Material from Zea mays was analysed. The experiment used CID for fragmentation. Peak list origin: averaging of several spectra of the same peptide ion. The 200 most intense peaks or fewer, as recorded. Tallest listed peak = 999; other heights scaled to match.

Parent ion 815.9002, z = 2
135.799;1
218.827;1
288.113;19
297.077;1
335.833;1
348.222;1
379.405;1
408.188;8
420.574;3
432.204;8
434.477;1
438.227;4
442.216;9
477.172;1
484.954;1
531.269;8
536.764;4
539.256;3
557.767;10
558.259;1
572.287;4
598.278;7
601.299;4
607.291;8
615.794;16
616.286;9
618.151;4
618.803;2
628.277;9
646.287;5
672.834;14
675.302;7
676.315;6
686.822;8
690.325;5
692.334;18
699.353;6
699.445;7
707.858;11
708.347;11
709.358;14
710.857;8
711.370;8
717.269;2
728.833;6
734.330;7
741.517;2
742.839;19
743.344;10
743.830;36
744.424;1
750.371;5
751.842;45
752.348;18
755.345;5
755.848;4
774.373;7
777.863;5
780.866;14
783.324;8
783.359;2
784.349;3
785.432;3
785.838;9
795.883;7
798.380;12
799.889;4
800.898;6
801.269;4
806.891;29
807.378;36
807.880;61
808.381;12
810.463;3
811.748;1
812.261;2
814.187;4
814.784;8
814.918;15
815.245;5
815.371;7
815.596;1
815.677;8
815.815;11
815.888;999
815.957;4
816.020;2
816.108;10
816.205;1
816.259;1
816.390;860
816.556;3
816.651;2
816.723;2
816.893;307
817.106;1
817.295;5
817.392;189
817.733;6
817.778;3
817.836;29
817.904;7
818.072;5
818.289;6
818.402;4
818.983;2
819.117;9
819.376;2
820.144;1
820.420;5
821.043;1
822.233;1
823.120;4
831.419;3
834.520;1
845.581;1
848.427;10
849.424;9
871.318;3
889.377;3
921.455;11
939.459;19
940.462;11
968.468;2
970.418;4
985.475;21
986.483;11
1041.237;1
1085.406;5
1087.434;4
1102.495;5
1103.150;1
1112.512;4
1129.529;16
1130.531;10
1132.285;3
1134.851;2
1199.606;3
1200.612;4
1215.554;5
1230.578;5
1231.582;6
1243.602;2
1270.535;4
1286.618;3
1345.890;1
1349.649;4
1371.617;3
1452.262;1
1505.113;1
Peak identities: [(815.888, "p++"), (807.880, "p-NH3++ iso1"), (807.378, "p-NH3++"), (806.891, "p-H2O++"), (985.475, "y8"), (939.459, "b9"), (742.839, "b14++"), (288.113, "b3"), (692.334, "y6"), (1129.529, "y10"), (615.794, "y11++"), (808.381, "p-NH3++ iso2"), (986.483, "y8 iso1"), (707.858, "y13++"), (921.455, "b9-H2O"), (940.462, "b9 iso1"), (1130.531, "y10 iso1"), (743.344, "b14++ iso1"), (848.427, "y7"), (849.424, "y7 iso1"), (616.286, "y11++ iso1"), (628.277, "b7-H2O"), (607.291, "y11-NH3++"), (432.204, "y4"), (675.302, "y6-NH3"), (734.330, "b14-NH3++"), (699.353, "y13-NH3++"), (1231.582, "y11 iso1"), (676.315, "y6-NH3 iso1"), (646.287, "b7"), (1230.578, "y11"), (536.764, "y9++"), (1112.512, "y10-NH3"), (1200.612, "b11 iso1"), (831.419, "y7-NH3"), (1199.606, "b11"), (783.359, "b8"), (968.468, "y8-NH3")]
Assignment: SEALTGSHRPYGNNK
Confidence: secure, 99%
Modified residues: none | Monoisotopic mass: 1629.7859 Da | Explained intensity: 43% | Bond coverage: 10 of 14